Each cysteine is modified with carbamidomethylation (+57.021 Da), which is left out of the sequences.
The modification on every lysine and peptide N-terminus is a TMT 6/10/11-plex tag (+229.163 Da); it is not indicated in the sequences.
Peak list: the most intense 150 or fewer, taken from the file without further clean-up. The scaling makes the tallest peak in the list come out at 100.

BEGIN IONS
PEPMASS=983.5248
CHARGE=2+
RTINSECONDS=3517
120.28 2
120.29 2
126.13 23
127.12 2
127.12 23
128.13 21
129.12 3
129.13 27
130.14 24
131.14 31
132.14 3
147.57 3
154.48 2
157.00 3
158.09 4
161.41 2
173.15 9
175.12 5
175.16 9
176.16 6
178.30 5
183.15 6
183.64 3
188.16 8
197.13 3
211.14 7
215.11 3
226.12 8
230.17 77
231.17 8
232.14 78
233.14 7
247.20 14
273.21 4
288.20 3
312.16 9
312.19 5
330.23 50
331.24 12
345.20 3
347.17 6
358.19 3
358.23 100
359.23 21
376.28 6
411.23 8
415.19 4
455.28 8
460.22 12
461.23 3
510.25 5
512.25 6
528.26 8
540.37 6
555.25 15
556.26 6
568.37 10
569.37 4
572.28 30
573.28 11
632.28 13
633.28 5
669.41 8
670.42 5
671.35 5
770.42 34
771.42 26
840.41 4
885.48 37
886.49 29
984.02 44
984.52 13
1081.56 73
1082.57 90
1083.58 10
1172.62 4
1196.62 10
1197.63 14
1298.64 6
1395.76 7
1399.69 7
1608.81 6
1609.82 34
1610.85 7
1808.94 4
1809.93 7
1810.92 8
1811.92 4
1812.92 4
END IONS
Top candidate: QPLTTDPVDVVPQDGR
Confidence in the match: 99%
Other candidates: n/a
PTMs: only the fixed ones; Formula: C82[13C]4H141N22[15N]O29; Calculated mass: 1965.0370 Da; Share of listed intensity explained: 77%; Backbone bonds with an ion: 11 of 15; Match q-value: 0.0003; Precursor neutral mass: 1965.035 Da; Order not fixed by the main ion series: T5-D6, P7-D9, P12-Q13
Identified fragments:
- 126.13: reporter ion
- 127.12: reporter ion
- 128.13: reporter ion
- 129.13: reporter ion
- 130.14: reporter ion
- 131.14: reporter ion
- 132.14: reporter ion 13C
- 158.09: y1-NH3
- 175.12: y1
- 183.15: int. PL-CO
- 197.13: int. PV
- 211.14: int. PL
- 215.11: y2-NH3
- 226.12: int. PQ
- 230.17: intact tag
- 231.17: intact tag 13C
- 232.14: y2
- 233.14: y2 13C
- 312.16: int. DPV
- 312.19: int. PLT
- 330.23: a1
- 331.24: a1 13C
- 347.17: y3
- 358.23: b1
- 359.23: b1 13C
- 411.23: int. PVDV
- 455.28: b2
- 528.26: int. PLTTD
- 540.37: a3
- 555.25: y5-NH3
- 556.26: y5-NH3 13C
- 568.37: b3
- 569.37: b3 13C
- 572.28: y5
- 573.28: y5 13C
- 669.41: b4
- 670.42: b4 13C
- 671.35: y6
- 770.42: y7
- 771.42: y7 13C
- 885.48: b6
- 886.49: b6 13C
- 1081.56: y10
- 1082.57: y10 13C
- 1083.58: y10 13C2
- 1196.62: b9
- 1608.81: y15

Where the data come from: The study covers Homo sapiens and Mus musculus. Sample conditions: method: TMT isobaric labelling, high pH reversed-phase fractionation, nanoLC-MS/MS DDA; fraction: fraction 7. Proteins were cut into peptides with trypsin. The peptide ions were fragmented by HCD.